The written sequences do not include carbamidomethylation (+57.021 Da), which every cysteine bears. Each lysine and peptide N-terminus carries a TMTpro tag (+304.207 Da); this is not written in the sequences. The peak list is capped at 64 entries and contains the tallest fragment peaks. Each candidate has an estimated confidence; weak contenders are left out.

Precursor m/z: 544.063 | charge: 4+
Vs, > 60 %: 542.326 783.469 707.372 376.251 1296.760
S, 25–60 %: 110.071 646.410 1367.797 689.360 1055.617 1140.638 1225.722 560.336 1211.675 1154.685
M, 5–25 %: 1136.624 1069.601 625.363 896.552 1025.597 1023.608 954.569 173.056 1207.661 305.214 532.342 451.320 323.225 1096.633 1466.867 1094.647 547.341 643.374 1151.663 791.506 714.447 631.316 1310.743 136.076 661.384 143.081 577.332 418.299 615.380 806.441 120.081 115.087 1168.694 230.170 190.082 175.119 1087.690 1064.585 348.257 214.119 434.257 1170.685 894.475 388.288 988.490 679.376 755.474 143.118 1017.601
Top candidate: APSM(ox)VAAAVTYSKPR
Match probability: 99%
Chemical formula: C84[13C]14H163N21[15N]4O27S
Calculated mass: 2172.2222 Da
Share of listed intensity explained: 52%
Bonds covered: 11 of 14
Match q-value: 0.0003
Explained peaks: 175.119 [y1] | 791.506 [y4] | 954.569 [y5] | 1055.617 [y6] | 1154.685 [y7] | 1225.722 [y8] | 1296.760 [y9] | 1367.797 [y10] | 1466.867 [y11] | 376.251 [b1] | 560.336 [b3] | 707.372 [b4] | 806.441 [b5] | 542.326 [b3-18] | 643.374 [b4-64] | 689.360 [b4-18] | 348.257 [a1] | 532.342 [a3] | 679.376 [a4] | 115.087 [int(AA-28)] | 143.081 [int(AA)] | 214.119 [int(AAA)] | 136.076 [immonium Y] | 305.214 [cleaved tag]

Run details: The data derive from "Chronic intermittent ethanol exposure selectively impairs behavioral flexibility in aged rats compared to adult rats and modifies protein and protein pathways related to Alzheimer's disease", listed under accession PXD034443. The sample originates from Rattus norvegicus. The sample: material: hippocampus; time: young adult (8 weeks old at start); tmt mix: ethanol gavage and water gavage rats; fraction: 15. Proteolysis was carried out with trypsin. The experiment used Q Exactive HF as its mass spectrometer.